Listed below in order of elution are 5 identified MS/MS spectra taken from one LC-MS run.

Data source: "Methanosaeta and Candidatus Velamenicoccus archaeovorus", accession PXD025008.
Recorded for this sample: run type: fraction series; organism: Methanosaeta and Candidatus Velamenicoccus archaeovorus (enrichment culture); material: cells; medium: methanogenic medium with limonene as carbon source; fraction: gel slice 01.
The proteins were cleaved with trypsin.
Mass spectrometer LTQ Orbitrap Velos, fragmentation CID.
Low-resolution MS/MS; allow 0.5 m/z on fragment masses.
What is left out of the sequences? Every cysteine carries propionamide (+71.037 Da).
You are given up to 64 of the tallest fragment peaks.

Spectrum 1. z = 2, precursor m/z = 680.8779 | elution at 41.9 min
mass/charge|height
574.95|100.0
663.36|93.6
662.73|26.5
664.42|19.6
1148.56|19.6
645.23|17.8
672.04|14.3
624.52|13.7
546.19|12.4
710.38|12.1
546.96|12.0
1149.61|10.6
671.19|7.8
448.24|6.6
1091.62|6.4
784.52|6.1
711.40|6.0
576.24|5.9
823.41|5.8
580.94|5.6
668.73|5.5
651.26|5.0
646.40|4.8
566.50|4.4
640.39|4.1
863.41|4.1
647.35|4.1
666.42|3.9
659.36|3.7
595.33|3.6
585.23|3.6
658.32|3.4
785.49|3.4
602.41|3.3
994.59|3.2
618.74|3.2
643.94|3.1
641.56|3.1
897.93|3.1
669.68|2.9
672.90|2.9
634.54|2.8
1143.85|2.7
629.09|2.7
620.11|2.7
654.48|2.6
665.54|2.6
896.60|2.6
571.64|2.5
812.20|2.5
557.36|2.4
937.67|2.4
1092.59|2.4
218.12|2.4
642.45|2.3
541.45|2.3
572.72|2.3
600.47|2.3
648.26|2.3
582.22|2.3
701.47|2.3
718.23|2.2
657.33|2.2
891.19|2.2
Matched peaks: {"y(2)": 218.12, "y(4)": 448.24, "y(6)": 710.38, "y(7)": 823.41, "y(9)": 994.59, "y(10)": 1091.62, "y(10) 2+": 546.19, "y(11)": 1148.56, "y(11) 2+": 574.95, "y(12) 2+": 624.52, "b(7)": 651.26, "precursor-H2O 2+": 672.04, "y(6) iso1": 711.40, "y(10) iso1": 1092.59, "y(11) iso1": 1149.61}
ID: IVGPGNLYVTEAK, probability 99%
Modified residues: none
Formula: C62H101N15O19
Precursor error: +1.1 ppm

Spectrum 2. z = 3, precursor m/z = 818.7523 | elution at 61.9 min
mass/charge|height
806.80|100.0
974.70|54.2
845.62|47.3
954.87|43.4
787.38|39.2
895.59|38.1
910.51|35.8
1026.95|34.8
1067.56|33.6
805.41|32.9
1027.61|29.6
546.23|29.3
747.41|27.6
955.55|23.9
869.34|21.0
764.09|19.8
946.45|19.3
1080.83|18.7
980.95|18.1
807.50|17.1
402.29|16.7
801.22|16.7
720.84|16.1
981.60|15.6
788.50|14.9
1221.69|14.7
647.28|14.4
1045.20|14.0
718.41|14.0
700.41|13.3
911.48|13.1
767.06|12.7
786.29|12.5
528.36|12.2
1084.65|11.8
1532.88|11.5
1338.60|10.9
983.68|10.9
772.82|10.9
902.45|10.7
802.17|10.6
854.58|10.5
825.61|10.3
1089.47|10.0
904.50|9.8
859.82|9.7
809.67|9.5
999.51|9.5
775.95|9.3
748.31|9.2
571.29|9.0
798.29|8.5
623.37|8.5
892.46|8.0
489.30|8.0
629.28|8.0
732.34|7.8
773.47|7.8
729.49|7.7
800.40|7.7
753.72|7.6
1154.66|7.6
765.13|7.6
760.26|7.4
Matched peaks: {"y(4)": 402.29, "y(5)": 489.30, "y(6)": 546.23, "y(7)": 647.28, "y(8)": 718.41, "y(9)": 805.41, "y(10)": 904.50, "y(16) 2+": 772.82, "y(17) 2+": 854.58, "y(22) 2+": 1089.47, "b(7)": 747.41, "b(8)": 910.51, "b(11)": 1221.69, "b(13) 2+": 732.34, "b(14) 2+": 775.95, "b(15) 2+": 825.61, "b(18) 2+": 954.87, "b(19) 2+": 983.68, "b(20) 2+": 1026.95, "b(23) 2+": 1154.66, "y(6)-H2O": 528.36, "y(8)-H2O": 700.41, "y(9)-H2O": 787.38, "y(16)-H2O 2+": 764.09, "y(17)-H2O 2+": 845.62, "y(21)-H2O 2+": 1045.20, "b(7)-H2O": 729.49, "b(8)-H2O": 892.46, "b(14)-H2O 2+": 767.06, "b(17)-H2O 2+": 895.59, "b(19)-H2O 2+": 974.70, "b(7) iso1": 748.31, "y(9)-H2O iso1": 788.50, "b(8) iso1": 911.48}
ID: YLAQGTLYPDVIESVSATGSPSAK, probability 90%
Modified residues: none
Formula: C109H172N26O38
Precursor error: +1.0 ppm

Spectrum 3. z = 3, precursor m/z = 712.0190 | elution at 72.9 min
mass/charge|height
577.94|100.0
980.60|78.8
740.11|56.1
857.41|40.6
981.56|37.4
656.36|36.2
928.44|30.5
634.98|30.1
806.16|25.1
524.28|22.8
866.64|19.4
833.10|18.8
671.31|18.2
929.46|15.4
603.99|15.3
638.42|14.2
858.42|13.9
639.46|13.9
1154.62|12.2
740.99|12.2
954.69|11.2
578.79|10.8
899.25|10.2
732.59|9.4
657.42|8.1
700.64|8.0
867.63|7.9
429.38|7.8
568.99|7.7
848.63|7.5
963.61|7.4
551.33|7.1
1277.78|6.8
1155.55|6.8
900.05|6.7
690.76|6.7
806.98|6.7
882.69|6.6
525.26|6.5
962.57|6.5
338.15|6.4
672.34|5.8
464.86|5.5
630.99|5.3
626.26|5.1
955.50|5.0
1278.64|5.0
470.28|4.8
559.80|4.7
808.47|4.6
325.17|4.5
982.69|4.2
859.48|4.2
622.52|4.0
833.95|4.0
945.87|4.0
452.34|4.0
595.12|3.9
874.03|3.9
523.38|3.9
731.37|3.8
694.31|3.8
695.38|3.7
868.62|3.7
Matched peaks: {"y(2)": 338.15, "y(3)": 524.28, "y(4)": 671.31, "y(5)": 857.41, "y(5) 2+": 429.38, "y(6)": 928.44, "y(6) 2+": 464.86, "y(8)": 1154.62, "y(8) 2+": 577.94, "y(9) 2+": 634.98, "y(11) 2+": 740.11, "y(13) 2+": 833.10, "y(16) 2+": 954.69, "b(5)": 470.28, "b(7)": 656.36, "b(9)": 866.64, "b(12) 2+": 603.99, "b(13)": 1277.78, "b(14) 2+": 732.59, "b(15) 2+": 806.16, "b(16) 2+": 899.25, "b(5)-H2O": 452.34, "b(7)-H2O": 638.42, "b(10)-H2O": 962.57, "b(10) or b(17) 2+": 980.60, "y(3) iso1": 525.26, "b(7) iso1": 657.42, "y(4) iso1": 672.34, "y(5) iso1": 858.42, "b(9) iso1": 867.63, "y(6) iso1": 929.46, "y(8) iso1": 1155.55, "b(13) iso1": 1278.64}
ID: LLGSVGEPINPEAWM(ox)WYR, probability 99%
Modified residues: oxidation on M15
Formula: C99H144N24O27S
Precursor error: -0.1 ppm

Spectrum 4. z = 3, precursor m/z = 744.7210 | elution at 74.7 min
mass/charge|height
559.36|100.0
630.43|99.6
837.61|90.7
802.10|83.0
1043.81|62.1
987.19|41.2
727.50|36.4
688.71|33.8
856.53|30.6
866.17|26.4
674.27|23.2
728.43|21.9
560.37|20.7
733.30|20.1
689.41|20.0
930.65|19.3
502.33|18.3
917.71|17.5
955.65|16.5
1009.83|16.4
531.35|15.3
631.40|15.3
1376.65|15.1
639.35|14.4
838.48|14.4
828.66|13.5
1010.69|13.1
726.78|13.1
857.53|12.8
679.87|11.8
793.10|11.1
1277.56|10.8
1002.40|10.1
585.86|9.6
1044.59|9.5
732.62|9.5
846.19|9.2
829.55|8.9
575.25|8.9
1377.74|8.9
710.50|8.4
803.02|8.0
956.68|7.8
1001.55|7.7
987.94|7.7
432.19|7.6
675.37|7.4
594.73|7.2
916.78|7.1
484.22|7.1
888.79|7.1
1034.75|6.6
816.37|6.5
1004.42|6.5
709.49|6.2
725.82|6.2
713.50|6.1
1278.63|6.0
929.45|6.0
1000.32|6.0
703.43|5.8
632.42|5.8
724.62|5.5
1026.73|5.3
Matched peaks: {"y(4)": 502.33, "y(5)": 559.36, "y(6)": 630.43, "y(8)": 856.53, "y(9)": 955.65, "y(10)": 1026.73, "y(20) 2+": 1002.40, "b(5)": 575.25, "b(6)": 674.27, "b(10)": 1004.42, "b(13)": 1277.56, "b(13) 2+": 639.35, "b(14)": 1376.65, "b(14) 2+": 688.71, "b(16) 2+": 802.10, "b(17) 2+": 837.61, "b(18) 2+": 866.17, "b(19) 2+": 930.65, "b(20) 2+": 987.19, "b(21) 2+": 1043.81, "b(12)-H2O 2+": 594.73, "b(14)-H2O 2+": 679.87, "b(16)-H2O 2+": 793.10, "b(17)-H2O 2+": 828.66, "b(21)-H2O 2+": 1034.75, "a(7)": 703.43, "y(5) iso1": 560.37, "y(6) iso1": 631.40, "b(6) iso1": 675.37, "y(8) iso1": 857.53, "y(9) iso1": 956.68, "b(13) iso1": 1278.63, "b(14) iso1": 1377.74}
ID: TQDTEVGDGTTTAVILAGELLK, probability 99%
Modified residues: none
Formula: C95H162N24O37
Precursor error: -5.4 ppm

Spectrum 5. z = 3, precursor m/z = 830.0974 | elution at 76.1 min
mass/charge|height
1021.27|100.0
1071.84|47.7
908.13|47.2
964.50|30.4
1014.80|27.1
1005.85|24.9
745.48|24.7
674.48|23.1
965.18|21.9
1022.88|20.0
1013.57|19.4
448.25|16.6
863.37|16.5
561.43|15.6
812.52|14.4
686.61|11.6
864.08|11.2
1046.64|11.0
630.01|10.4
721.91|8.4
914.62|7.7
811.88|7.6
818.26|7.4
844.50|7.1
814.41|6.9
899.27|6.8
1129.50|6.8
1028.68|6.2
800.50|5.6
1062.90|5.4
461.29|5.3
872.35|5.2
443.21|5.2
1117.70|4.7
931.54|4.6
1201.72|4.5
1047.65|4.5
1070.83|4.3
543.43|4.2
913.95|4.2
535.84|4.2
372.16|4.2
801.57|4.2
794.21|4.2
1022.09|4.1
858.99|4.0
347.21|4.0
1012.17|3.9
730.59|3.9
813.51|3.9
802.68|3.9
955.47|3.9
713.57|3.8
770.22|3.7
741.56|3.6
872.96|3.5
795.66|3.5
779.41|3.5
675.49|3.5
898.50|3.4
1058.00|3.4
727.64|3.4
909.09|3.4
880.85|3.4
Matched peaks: {"y(3)": 347.21, "y(4)": 448.25, "y(5)": 561.43, "y(6)": 674.48, "y(7)": 745.48, "y(9)": 931.54, "y(10)": 1046.64, "y(11)": 1117.70, "y(21) 2+": 1014.80, "b(4)": 461.29, "b(10)": 1013.57, "b(12)": 1201.72, "b(13) 2+": 630.01, "b(14) 2+": 686.61, "b(15) 2+": 721.91, "b(19) 2+": 908.13, "b(20) 2+": 964.50, "b(21) 2+": 1021.27, "b(22) 2+": 1071.84, "y(5)-H2O": 543.43, "y(10)-H2O": 1028.68, "y(21)-H2O 2+": 1005.85, "y(6) iso1": 675.49, "y(10) iso1": 1047.65}
ID: EM(ox)LAPTAAIVGMGLADSVALITDGR, probability 99%
Modified residues: oxidation on M2
Formula: C106H182N28O36S2
Precursor error: -0.4 ppm